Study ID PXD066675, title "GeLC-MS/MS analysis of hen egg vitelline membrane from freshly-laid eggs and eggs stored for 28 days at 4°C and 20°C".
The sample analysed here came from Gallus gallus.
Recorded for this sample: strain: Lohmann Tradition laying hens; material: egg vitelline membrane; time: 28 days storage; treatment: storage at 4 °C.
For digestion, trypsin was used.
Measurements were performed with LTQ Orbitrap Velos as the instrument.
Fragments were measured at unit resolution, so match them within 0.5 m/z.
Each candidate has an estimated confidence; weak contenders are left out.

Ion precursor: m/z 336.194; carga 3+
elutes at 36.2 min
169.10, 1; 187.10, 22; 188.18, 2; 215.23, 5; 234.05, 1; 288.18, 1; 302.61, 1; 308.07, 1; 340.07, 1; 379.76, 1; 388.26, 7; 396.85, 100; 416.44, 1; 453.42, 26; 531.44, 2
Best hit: TINFDKLR 99%
PTMs: none
Chemical formula: C45H75N13O13
Intensity explained: 89%
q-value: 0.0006
Order not shown by the fragments: N3-F4, D5-R8
Fragment matches:
  187.10 a2
  215.23 b2
  396.85 y6^2+
  453.42 y7^2+
  531.44 y4